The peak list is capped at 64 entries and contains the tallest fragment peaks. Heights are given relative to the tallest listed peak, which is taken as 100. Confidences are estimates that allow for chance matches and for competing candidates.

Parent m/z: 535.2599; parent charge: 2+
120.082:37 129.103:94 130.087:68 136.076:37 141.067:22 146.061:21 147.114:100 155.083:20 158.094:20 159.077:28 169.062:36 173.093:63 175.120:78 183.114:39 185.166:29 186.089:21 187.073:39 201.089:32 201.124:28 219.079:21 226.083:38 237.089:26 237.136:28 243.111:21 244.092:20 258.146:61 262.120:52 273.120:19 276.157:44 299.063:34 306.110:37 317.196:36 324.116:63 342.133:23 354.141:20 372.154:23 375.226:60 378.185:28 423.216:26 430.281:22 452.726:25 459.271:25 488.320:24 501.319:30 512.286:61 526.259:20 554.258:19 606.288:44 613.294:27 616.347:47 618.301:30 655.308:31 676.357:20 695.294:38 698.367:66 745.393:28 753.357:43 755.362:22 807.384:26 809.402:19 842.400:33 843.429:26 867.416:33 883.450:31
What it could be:
#1 (ac)-GSGQWHVEK (secure)
Modified residues: acetylation on the N-terminus | Calculated monoisotopic mass: 1068.4989 Da | Error: +6.0 ppm | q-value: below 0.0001 | Observed mass: 1068.505 Da | Order taken from the database: G1-S2
Peak labels: 147.114 [y1], 129.103 [y1-H2O], 130.087 [y1-NH3], 698.367 [y5], 512.286 [y4], 258.146 [y2-H2O], 375.226 [y3], 276.157 [y2], 187.073 [b2], 695.294 [b6], 226.083 [b3-H2O], 169.062 [b2-H2O], 883.450 [y7], 159.077 [a2], 423.216 [internal-WHV], 372.154 [b4], 244.092 [b3], 526.259 [p-H2O 2+], 354.141 [b4-H2O], 809.402 [y6-NH3], 273.120 [internal-SGQ]

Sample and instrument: The sample originates from Arabidopsis thaliana. The sample: strain: Col-0; genotype: wild type; material: seedlings (cotyledons); treatment: lincomycin; time: 6 days after sowing; extract: soluble protein fraction. The protein sample was treated with trypsin for digestion. Run on Q Exactive.